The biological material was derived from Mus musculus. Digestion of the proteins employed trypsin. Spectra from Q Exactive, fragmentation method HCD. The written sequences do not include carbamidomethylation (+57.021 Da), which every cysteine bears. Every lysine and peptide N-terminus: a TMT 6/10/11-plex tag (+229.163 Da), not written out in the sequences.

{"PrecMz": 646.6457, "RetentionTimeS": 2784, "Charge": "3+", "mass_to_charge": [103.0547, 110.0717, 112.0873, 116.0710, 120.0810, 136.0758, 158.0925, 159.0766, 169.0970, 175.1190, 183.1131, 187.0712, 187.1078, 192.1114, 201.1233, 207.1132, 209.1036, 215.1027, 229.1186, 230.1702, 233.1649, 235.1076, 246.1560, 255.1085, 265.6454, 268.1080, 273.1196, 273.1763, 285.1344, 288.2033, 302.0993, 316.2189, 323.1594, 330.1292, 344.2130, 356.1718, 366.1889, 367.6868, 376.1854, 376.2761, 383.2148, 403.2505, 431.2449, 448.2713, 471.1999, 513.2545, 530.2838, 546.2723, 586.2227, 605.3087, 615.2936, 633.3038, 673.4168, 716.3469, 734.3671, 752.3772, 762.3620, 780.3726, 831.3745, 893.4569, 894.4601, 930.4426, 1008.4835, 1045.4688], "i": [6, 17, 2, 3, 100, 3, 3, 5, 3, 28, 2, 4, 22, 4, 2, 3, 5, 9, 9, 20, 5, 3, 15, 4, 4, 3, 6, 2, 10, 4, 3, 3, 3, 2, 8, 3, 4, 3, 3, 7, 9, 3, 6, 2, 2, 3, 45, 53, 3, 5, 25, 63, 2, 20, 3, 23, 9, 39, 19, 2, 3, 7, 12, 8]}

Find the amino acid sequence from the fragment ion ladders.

Taking the precursor at m/z 646.6457 with its charge of 3+, we get a neutral mass of 1936.915 Da.

In the y series, reading runs from the C-terminus and begins at water plus a proton (19.018):
y1 175.1190: +156.1012 = R
y2 246.1560: +71.0370 = A
y3 383.2148: +137.0588 = H
y4 530.2838: +147.0690 = F
y? 716.3469: +186.0631 = a gap consistent with W, or A + D, or E + G
y? 831.3745: +115.0276 = D
y? 930.4426: +99.0681 = V
y? 1045.4688: +115.0262 = D
The whole peptide (MH+) lies 892.45 above the last y ion, matching a gap, left open

b ions: N-terminus first, starting mass one proton (1.007):
b1 344.2130: +343.2057 = N with the terminal +229.16
b2 431.2449: +87.0319 = S
b3 546.2723: +115.0274 = D
b4 633.3038: +87.0315 = S
b5 780.3726: +147.0688 = F
b6 893.4569: +113.0843 = L/I
b7 1008.4835: +115.0266 = D

Reading, N- to C-terminus: NSDSFLDVD[186.0631]FHAR (unresolved stretches are given as masses). Each L may be isoleucine.

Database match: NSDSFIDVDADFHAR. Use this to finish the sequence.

186.0631 = AD (calculated 186.064)
Total: 1936.912 Da calculated, 1936.915 Da from the precursor.

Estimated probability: 99%
Assigned peaks: Imm-H (110.0717) | Imm-R-NH3 (112.0873) | Imm-F (120.0810) | y1-NH3 (158.0925) | DA-CO internal (159.0766) | y1 (175.1190) | DA internal (187.0712) | DV-CO internal (187.1078) | y3 2+ (192.1114) | ID-CO internal (201.1233) | SF-CO internal (207.1132) | HA internal (209.1036) | DV internal (215.1027) | ID internal (229.1186) | tag ion (230.1702) | SF internal (235.1076) | y2 (246.1560) | y4 2+ (265.6454) | FH internal (285.1344) | DAD internal (302.0993) | a1 (316.2189) | y5 2+ (323.1594) | DVD internal (330.1292) | b1 (344.2130) | FHA internal (356.1718) | y3-NH3 (366.1889) | FID internal (376.1854) | y3 (383.2148) | a2 (403.2505) | b2 (431.2449) | ADFH internal (471.1999) | y4-NH3 (513.2545) | y4 (530.2838) | b3 (546.2723) | a4 (605.3087) | b4-H2O (615.2936) | b4 (633.3038) | y6 (716.3469) | a5 (752.3772) | b5-H2O (762.3620) | b5 (780.3726) | y7 (831.3745) | b6 (893.4569) | y8 (930.4426) | b7 (1008.4835) | y9 (1045.4688)